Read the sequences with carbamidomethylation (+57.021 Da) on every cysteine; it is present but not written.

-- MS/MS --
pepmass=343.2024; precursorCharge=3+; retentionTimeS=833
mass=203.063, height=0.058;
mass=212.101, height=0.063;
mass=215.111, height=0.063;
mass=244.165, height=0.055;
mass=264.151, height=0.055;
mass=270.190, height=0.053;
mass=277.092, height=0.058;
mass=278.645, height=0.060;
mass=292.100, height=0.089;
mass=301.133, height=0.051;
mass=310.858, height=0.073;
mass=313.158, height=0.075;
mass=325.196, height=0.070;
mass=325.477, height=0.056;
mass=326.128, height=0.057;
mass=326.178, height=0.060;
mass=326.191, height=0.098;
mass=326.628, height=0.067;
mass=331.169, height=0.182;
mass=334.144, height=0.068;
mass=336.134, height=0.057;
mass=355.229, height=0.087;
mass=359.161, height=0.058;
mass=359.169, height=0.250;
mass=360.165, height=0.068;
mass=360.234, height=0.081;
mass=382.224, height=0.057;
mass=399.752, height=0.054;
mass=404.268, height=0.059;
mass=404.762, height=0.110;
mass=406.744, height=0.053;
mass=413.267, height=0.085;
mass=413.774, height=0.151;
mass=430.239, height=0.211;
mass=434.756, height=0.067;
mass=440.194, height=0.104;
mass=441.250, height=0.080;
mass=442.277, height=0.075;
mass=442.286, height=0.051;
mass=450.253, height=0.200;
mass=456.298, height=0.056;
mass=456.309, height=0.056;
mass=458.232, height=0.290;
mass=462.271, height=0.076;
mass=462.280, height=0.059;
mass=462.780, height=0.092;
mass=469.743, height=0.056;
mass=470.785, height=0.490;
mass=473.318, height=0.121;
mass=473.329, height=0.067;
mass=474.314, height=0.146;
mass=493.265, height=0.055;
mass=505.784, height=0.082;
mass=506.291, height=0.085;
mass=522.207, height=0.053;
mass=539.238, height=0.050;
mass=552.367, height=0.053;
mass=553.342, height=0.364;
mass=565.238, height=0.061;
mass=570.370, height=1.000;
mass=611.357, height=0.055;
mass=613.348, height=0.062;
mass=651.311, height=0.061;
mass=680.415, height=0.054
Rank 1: SDRVPLRGK
Posterior probability: 0.99
Modified residues: none
Intensity explained: 50%
Bond coverage: 7 of 8
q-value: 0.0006
Matched peaks: 360.23 y3 | 473.32 y4 | 570.37 y5 | 470.79 y8++ | 203.06 b2 | 359.17 b3 | 458.23 b4 | 441.25 b8++ | 553.34 y5-NH3 | 404.76 y7-NH3++ | 462.27 y8-NH3++ | 326.18 b6-NH3++ | 331.17 a3 | 430.24 a4 | 270.19 internal LR

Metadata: Sample: Candidatus Lokiarchaeum ossiferum. The digest was prepared with trypsin. Data were collected on timsTOF HT.